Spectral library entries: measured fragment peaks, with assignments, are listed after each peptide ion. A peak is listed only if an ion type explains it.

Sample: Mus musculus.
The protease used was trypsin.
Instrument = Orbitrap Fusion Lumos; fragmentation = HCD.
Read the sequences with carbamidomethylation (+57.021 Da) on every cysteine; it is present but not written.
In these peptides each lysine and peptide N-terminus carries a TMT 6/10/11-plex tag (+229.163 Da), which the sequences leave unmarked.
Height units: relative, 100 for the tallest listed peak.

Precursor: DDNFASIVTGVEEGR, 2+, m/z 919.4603
120.081, 11 immonium F
158.092, 20 y1-NH3+
173.128, 11 internal-SI-CO
175.119, 45 y1+
201.123, 16 internal-SI
215.113, 23 y2-NH3+
230.170, 87 intact tag
232.140, 77 y2+
258.145, 13 internal-VTG
262.118, 11 internal-NF
344.156, 11 y3-NH3+
345.197, 56 b1+
361.183, 45 y3+
460.224, 100 b2+
546.270, 20 a3+
574.266, 46 b3+
646.314, 23 y6+
693.339, 60 a4+
721.334, 51 b4+
747.360, 23 y7+
764.378, 14 a5+
792.373, 48 b5+
846.432, 16 y8+
847.437, 16 y8+ isotope
851.407, 17 a6+
861.391, 39 b6-H2O+
879.403, 67 b6+
964.496, 11 a7+
974.480, 17 b7-H2O+
975.475, 19 b7-H2O+ isotope
992.486, 37 b7+
1046.551, 16 y10+
1091.552, 12 b8+
1117.583, 20 y11+
1378.696, 14 y13+
Reliability: very high, 99%

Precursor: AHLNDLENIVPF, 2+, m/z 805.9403
200.139, 6 internal-LN-CO
201.123, 6 internal-DL-CO
226.082, 7 internal-EN-H2O
228.134, 6 internal-LN
229.118, 5 internal-DL
230.077, 5 internal-ND
230.170, 27 intact tag
243.134, 3 internal-LE
244.093, 7 internal-EN
263.139, 100 y2+
273.212, 6 a1+
301.207, 23 b1+
343.161, 8 internal-LND
357.176, 4 internal-LEN
410.271, 13 a2+
424.253, 4 internal-NIVP
438.266, 70 b2+
438.742, 3 b6-NH3++
447.255, 38 b6++
480.220, 4 internal-HLND
503.263, 3 b7-NH3++
511.777, 44 b7++
523.355, 10 a3+
551.350, 33 b3+
559.794, 4 b8-H2O++
560.284, 4 b8-NH3++
568.798, 22 b8++
665.392, 23 b4+
780.419, 93 b5+
865.505, 4 a6+
893.503, 17 b6+
994.550, 10 a7+
1005.523, 4 b7-NH3+
1022.544, 35 b7+
1108.595, 8 a8+
1119.558, 4 b8-NH3+
1136.589, 58 b8+
1221.676, 8 a9+
1249.672, 8 b9+
Reliability: very high, 99%

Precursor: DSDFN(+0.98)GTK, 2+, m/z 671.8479
230.170, 73 intact tag
345.197, 37 b1+
376.275, 30 y1+
404.234, 8 a2+
432.229, 11 b2+
459.311, 2 y2-H2O+
477.323, 11 y2+
516.334, 4 y3-H2O+
529.245, 3 b3-H2O+
534.344, 100 y3+
547.256, 86 b3+
649.371, 17 y4+
662.842, 13 precursor-H2O++
666.330, 7 a4+
694.324, 12 b4+
778.428, 3 y5-H2O+
791.342, 5 b5-H2O+
796.439, 31 y5+
809.351, 97 b5+
866.373, 11 b6+
911.468, 7 y6+
939.427, 7 a7+
949.410, 4 b7-H2O+
967.421, 8 b7+
998.498, 16 y7+
Reliability: very high, 99%

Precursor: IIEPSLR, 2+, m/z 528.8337
158.092, 8 y1-NH3+
175.119, 45 y1+
185.092, 3 internal-PS
201.123, 3 internal-SL
230.170, 100 intact tag
271.176, 8 y2-NH3+
288.203, 4 y2+
315.259, 31 a1+
343.254, 51 b1+
358.209, 3 y3-NH3+
428.343, 5 a2+
454.276, 4 y4-H2O+
455.261, 22 y4-NH3+
456.338, 30 b2+
472.287, 72 y4+
519.828, 5 precursor-H2O++
557.385, 11 a3+
585.380, 76 b3+
601.332, 9 y5+
682.432, 4 b4+
714.414, 29 y6+
741.470, 8 a5+
751.454, 15 b5-H2O+
769.465, 33 b5+
854.553, 7 a6+
882.556, 3 b6+
Reliability: very high, 99%

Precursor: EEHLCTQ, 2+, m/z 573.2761
110.071, 3 immonium H
133.043, 3 immonium C(cam)
147.076, 8 y1+
230.113, 3 y2-H2O+
230.170, 5 intact tag
231.097, 2 y2-NH3+
234.090, 7 internal-CT-CO
244.075, 2 internal-CT-H2O
248.124, 11 y2+
262.085, 6 internal-CT
274.122, 2 internal-LC
331.217, 3 a1+
359.212, 10 b1+
369.702, 12 b4++
390.144, 2 y3-H2O+
408.155, 3 y3+
449.718, 6 b5++
460.260, 8 a2+
488.255, 58 b2+
491.237, 1 b6-H2O++
597.319, 26 a3+
607.303, 3 b3-H2O+
625.314, 100 b3+
710.403, 8 a4+
738.397, 18 b4+
870.433, 3 a5+
898.425, 3 b5+
Reliability: very high, 99%